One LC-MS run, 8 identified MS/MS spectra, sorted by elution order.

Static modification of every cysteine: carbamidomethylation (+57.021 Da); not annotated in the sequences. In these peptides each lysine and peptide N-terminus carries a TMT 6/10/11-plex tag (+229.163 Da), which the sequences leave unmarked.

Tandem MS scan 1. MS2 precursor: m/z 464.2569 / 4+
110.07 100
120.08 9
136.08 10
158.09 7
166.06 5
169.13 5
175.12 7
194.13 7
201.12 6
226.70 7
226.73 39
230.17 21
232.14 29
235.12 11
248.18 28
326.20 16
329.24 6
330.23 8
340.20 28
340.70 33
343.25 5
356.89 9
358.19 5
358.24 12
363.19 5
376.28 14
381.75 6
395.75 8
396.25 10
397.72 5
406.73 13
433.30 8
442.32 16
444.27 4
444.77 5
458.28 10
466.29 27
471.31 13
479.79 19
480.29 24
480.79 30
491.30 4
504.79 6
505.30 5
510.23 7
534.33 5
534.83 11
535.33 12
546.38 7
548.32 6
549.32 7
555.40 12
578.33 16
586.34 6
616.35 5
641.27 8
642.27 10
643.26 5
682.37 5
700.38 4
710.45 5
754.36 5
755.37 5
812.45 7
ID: GALDGGLDIPHSDK picked at isotope +1 (99%)
Molecular formula: C75[13C]8H135N19[15N]2O26; Monoisotopic mass: 1852.0096 Da
Identified fragments:
imm(H) 110.07
whole tag 230.17
a(2) 330.23
y(4)^2 358.19
b(2) 358.24
y(1) 376.28
y(5)-H2O^2 397.72
y(5)^2 406.73
b(3) 471.31
y(2) 491.30
y(3) 578.33
b(4) 586.34
b(6)-H2O 682.37
b(6) 700.38
y(5) 812.45

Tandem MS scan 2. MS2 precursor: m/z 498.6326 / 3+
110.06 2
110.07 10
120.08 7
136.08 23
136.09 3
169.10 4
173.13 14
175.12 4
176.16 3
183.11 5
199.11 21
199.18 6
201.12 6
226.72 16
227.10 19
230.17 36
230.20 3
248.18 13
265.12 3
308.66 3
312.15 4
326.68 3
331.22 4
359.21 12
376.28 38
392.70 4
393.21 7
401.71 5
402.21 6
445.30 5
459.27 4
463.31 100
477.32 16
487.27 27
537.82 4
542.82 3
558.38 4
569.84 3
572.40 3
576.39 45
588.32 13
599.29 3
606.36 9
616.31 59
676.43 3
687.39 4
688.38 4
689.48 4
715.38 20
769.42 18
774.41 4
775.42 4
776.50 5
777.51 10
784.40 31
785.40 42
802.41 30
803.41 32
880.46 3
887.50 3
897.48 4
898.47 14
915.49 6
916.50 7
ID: EQEVSLLSK picked at isotope +3 (99%)
Molecular formula: C60[13C]8H117N13[15N]2O21; Monoisotopic mass: 1489.8758 Da
Identified fragments:
int SL-CO 173.13
int SL-H2O 183.11
int SL 201.12
whole tag 230.17
a(1) 331.22
b(1) 359.21
y(1) 376.28
y(2)-H2O 445.30
a(2) 459.27
y(2) 463.31
b(2) 487.27
y(3)-H2O 558.38
y(3) 576.39
a(3) 588.32
b(3) 616.31
a(4) 687.39
a(4)+i 688.38
b(4) 715.38
a(5) 774.41
a(5)+i 775.42
y(5) 776.50
y(5)+i 777.51
b(5)-H2O 784.40
b(5)-H2O+i 785.40
b(5) 802.41
b(5)+i 803.41
a(6) 887.50
b(6)-H2O 897.48
b(6)-NH3 898.47
b(6) 915.49
b(6)+i 916.50

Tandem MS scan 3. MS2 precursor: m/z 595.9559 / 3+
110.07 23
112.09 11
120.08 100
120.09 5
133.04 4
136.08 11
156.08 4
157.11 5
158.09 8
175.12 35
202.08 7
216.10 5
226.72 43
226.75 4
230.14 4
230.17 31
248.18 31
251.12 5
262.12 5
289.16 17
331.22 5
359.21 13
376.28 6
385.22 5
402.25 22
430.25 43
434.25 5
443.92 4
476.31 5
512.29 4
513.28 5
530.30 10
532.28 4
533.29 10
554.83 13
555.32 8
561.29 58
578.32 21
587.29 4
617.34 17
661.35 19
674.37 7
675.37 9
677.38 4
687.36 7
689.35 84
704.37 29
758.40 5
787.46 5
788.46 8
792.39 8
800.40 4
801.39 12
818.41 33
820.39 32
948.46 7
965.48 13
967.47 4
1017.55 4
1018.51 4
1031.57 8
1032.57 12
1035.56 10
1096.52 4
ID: EAMQMFNSSQIGGR picked at isotope +1 (99%)
Molecular formula: C71[13C]4H122N21[15N]O24S2; Monoisotopic mass: 1783.8548 Da
Identified fragments:
imm(R-NH3) 112.09
imm(F) 120.08
y(1)-H2O 157.11
y(1)-NH3 158.09
y(1) 175.12
int NS 202.08
int SQ 216.10
whole tag 230.17
int FN 262.12
y(3) 289.16
a(1) 331.22
b(1) 359.21
y(4)-NH3 385.22
y(4) 402.25
b(2) 430.25
y(5)-NH3 513.28
y(5) 530.30
a(3) 533.29
b(3) 561.29
y(6) 617.34
a(4) 661.35
b(4) 689.35
y(7) 704.37
a(5) 792.39
y(8)-H2O 800.40
y(8)-NH3 801.39
y(8) 818.41
b(5) 820.39
y(9)-NH3 948.46
y(9) 965.48
y(10) 1096.52

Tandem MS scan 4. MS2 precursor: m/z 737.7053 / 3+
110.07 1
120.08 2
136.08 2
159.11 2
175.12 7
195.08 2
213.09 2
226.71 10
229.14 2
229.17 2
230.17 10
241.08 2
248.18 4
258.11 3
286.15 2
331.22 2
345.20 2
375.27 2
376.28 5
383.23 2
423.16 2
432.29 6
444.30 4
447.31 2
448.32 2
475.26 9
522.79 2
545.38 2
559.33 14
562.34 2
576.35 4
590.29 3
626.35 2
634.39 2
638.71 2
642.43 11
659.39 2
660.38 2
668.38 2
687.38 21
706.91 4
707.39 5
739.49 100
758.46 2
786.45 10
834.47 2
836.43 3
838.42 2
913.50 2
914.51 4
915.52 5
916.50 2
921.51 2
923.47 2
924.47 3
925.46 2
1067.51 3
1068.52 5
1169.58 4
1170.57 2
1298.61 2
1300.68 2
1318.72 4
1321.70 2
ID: TIN[+0.9840]QVQETGSSVFDATQR (98%)
Molecular formula: C90[13C]4H152N25[15N]O35; Monoisotopic mass: 2210.1018 Da
Identified fragments:
imm(F) 120.08
y(1) 175.12
whole tag 230.17
y(2)-NH3 286.15
b(1) 331.22
b(2) 444.30
y(4) 475.26
b(3) 559.33
y(5) 590.29
a(4) 659.39
b(4) 687.38
a(5) 758.46
b(5) 786.45
y(7) 836.43
b(6) 914.51
b(6)+i 915.52
y(8) 923.47
y(10) 1067.51

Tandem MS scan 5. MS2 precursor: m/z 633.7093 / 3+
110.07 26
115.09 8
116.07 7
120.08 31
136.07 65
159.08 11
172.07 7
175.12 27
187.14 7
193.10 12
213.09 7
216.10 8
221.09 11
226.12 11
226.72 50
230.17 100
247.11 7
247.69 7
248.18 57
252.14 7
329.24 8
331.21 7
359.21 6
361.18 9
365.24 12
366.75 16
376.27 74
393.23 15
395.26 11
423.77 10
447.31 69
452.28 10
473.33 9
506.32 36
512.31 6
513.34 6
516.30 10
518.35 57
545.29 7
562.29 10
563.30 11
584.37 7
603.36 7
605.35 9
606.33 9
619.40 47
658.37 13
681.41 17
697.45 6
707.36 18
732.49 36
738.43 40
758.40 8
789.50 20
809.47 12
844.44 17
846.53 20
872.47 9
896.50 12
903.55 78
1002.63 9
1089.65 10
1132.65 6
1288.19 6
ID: YIILGGGVSAGYAAK picked at isotope +1 (99%)
Molecular formula: C83[13C]8H146N18[15N]2O23; Monoisotopic mass: 1897.1079 Da
Identified fragments:
imm(Y) 136.07
int SA 159.08
int GGG 172.07
int GY-CO 193.10
int SAG 216.10
int GY 221.09
whole tag 230.17
a(1) 365.24
y(1) 376.27
b(1) 393.23
y(2) 447.31
b(2) 506.32
y(3) 518.35
b(3) 619.40
y(4) 681.41
b(4) 732.49
y(5) 738.43
b(5) 789.50
y(6) 809.47
b(6) 846.53
y(7) 896.50
b(7) 903.55
b(8) 1002.63
b(9) 1089.65

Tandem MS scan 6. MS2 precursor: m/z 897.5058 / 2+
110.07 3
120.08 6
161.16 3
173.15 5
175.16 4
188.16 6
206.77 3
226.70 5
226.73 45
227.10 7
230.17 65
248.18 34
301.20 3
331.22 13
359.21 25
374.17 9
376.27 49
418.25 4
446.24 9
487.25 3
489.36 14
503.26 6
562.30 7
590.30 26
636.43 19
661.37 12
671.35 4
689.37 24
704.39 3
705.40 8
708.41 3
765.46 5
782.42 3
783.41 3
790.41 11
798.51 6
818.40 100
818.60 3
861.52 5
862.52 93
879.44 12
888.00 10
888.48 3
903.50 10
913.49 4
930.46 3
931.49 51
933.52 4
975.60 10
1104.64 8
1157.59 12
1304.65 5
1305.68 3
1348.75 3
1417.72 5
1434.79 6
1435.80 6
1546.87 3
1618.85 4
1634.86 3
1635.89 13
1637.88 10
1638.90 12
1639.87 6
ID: ESGSVEIPEFLK picked at isotope +1 (99%)
Molecular formula: C76[13C]8H135N15[15N]2O25; Monoisotopic mass: 1792.0024 Da
Identified fragments:
imm(F) 120.08
int PE 227.10
whole tag 230.17
a(1) 331.22
b(1) 359.21
int PEF 374.17
y(1) 376.27
a(2) 418.25
b(2) 446.24
int IPEF 487.25
y(2) 489.36
b(3) 503.26
a(4) 562.30
b(4) 590.30
y(3) 636.43
a(5) 661.37
b(5)-H2O 671.35
b(5) 689.37
y(4) 765.46
a(6) 790.41
b(6) 818.40
y(5) 862.52
precursor-H2O^2 888.00
precursor-NH3^2 888.48
a(7) 903.50
b(7) 931.49
y(6) 975.60
y(7) 1104.64
b(9) 1157.59
b(10) 1304.65
b(10)+i 1305.68
b(11) 1417.72
y(11) 1434.79
y(11)+i 1435.80

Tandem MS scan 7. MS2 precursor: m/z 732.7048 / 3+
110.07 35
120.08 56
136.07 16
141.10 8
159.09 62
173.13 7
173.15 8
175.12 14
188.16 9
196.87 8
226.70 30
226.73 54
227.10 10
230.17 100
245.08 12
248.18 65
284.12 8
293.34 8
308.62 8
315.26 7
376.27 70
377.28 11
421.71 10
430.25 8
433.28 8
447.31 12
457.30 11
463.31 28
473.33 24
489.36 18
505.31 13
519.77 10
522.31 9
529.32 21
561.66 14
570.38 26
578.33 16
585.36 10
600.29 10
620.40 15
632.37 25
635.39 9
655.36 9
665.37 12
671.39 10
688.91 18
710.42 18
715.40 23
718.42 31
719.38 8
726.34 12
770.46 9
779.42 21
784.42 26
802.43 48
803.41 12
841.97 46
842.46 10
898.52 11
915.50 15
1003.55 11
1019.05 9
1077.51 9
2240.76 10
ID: EAVWSIWDEANSDSK picked at isotope +1 (99%)
Molecular formula: C92[13C]8H149N21[15N]2O32; Monoisotopic mass: 2194.0948 Da
Identified fragments:
imm(W) 159.09
whole tag 230.17
y(1) 376.27
y(1)+i 377.28
b(2) 430.25
y(2) 463.31
b(3) 529.32
y(3) 578.33
y(4) 665.37
b(4) 715.40
y(5) 779.42
b(5)-H2O 784.42
b(5) 802.43
b(6) 915.50
y(8)-NH3 1077.51

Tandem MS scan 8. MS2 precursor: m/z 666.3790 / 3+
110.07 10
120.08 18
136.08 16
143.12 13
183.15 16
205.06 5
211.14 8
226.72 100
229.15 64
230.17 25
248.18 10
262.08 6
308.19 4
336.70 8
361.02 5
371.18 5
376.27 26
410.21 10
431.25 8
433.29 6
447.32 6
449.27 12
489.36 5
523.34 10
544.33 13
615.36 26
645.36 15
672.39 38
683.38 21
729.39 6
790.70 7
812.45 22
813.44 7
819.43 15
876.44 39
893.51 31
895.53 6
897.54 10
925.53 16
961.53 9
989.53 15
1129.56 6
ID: SNLAGM[+15.9949]GIIPLCFK picked at isotope +2 (99%)
Molecular formula: C84[13C]8H153N19[15N]2O23S2; Monoisotopic mass: 1994.1099 Da
Identified fragments:
imm(F) 120.08
whole tag 230.17
int GM[+15.9949]G 262.08
int PLC 371.18
y(1) 376.27
b(2) 431.25
y(2) 523.34
b(3) 544.33
b(4) 615.36
b(5) 672.39
y(3) 683.38
b(7)-CH4SO 812.45
b(7)-CH4SO+i 813.44
b(6) 819.43
b(7) 876.44
y(5) 893.51
b(8)-CH4SO 925.53
a(8) 961.53
b(8) 989.53

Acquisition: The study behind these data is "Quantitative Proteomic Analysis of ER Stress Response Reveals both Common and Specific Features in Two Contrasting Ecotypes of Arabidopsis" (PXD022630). Sampled organism(s): Arabidopsis thaliana. Sample details: material: whole seedlings. The peptides result from digestion with trypsin. Precursors were fragmented using HCD; instrument: Q Exactive.